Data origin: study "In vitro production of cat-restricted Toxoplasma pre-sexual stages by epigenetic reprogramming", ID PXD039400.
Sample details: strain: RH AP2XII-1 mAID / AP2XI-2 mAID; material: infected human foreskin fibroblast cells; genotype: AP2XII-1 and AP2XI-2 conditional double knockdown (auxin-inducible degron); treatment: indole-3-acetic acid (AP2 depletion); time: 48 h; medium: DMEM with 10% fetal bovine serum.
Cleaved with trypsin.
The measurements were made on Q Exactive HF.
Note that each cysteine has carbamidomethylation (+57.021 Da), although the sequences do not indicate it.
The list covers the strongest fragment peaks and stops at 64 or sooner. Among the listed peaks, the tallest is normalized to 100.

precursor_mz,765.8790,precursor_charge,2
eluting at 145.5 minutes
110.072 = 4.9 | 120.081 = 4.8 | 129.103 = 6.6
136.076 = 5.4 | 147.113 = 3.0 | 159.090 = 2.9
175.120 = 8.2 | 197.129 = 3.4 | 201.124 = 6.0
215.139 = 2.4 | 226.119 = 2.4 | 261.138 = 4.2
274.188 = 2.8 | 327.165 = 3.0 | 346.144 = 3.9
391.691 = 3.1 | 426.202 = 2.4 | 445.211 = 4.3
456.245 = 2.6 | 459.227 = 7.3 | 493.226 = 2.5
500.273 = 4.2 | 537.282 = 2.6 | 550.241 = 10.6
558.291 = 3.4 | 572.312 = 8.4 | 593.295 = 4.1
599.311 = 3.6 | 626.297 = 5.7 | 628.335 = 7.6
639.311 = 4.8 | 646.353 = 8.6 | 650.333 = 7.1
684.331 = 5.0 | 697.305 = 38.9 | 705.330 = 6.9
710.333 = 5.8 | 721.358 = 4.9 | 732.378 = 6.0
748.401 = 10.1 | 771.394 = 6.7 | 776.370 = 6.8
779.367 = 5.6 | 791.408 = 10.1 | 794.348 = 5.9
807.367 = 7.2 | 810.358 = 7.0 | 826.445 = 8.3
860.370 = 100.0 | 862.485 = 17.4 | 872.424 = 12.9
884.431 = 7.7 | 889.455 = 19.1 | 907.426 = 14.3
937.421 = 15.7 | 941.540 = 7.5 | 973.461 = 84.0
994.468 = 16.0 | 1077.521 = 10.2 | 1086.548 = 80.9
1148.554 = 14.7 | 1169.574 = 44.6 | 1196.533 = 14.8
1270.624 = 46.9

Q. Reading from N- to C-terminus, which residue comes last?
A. Arginine (R).

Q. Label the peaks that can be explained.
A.
175.120,y1
493.226,y4
550.241,y5
697.305,y6
860.370,y7
973.461,y8
1086.548,y9
197.129,b2
445.211,b4
558.291,b5
1169.574,y10-CH4SO
1270.624,y11-CH4SO
346.144,internal-PTM(ox)
459.227,internal-PTM(ox)L
572.312,internal-PTM(ox)LL
120.081,Imm-F
136.076,Imm-Y

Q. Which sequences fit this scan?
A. VPTM(ox)LLYFGGTCR
Certainty: high

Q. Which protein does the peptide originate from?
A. Phosducin-like protein (BN1205_005700, B6KGP5, Toxoplasma gondii), residues 206 to 218.